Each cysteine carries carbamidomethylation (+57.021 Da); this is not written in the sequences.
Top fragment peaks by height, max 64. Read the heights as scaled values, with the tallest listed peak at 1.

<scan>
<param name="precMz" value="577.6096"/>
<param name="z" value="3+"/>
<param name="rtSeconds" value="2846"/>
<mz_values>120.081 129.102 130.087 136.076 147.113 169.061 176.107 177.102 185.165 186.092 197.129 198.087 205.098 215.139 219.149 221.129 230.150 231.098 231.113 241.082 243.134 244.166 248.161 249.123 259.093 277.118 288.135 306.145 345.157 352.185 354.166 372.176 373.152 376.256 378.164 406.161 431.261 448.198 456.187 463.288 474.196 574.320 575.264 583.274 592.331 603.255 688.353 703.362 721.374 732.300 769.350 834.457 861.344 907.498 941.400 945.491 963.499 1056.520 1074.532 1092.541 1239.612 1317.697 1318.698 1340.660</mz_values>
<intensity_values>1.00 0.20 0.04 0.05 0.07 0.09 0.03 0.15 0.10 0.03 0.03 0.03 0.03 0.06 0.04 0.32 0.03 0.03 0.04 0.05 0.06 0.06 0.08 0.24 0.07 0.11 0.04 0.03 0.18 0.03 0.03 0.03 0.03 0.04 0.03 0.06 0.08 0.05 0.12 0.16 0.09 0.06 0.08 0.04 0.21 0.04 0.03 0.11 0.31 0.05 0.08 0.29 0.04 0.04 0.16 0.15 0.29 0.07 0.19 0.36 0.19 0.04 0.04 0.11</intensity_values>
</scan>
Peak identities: 147.113 is y(1) +K, 248.161 is y(2) +T, 376.256 is y(3) +K, 463.288 is y(4) +S, 592.331 is y(5) +E, 721.374 is y(6) +E, 834.457 is y(7) +L, 963.499 is y(8) +E, 1092.541 is y(9) +E, 1239.612 is y(10) +F, 1340.660 is y(11) +T, 129.102 is y(1)-H2O, 130.087 is y(1)-NH3, 230.150 is y(2)-H2O, 574.320 is y(5)-H2O, 703.362 is y(6)-H2O, 352.185 is y(6)-H2O 2+, 945.491 is y(8)-H2O, 1074.532 is y(9)-H2O, 169.061 is b(2)-H2O, 373.152 is b(4)-H2O, 474.196 is b(5)-H2O, 177.102 is internal GF-CO, 205.098 is internal GF, 215.139 is internal EL-CO, 221.129 is internal FT-CO, 231.098 is internal EE-CO, 231.113 is internal FT-H2O, 241.082 is internal EE-H2O, 243.134 is internal EL, 249.123 is internal FT, 259.093 is internal EE, 277.118 is internal FE, 288.135 is internal GFT-H2O, 306.145 is internal GFT, 354.166 is internal EEL-H2O, 372.176 is internal EEL, 378.164 is internal TFE, 406.161 is internal FEE, 120.081 is Imm-F
Top candidate: EGGFTFEELEESKTK (0.99)
PTMs: none
Molecular formula: C76H115N17O29
Error: +1.3 ppm
Backbone bonds with an ion: 11 of 14
Observed mass: 1729.807 Da
Order taken from the database: E1-F4

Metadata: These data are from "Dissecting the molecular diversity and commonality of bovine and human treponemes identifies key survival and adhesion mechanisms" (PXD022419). Sample details: organism: Treponema phagedenis; material: cell pellet. The peptides come from proteins digested with trypsin. The instrument in this experiment was Q Exactive.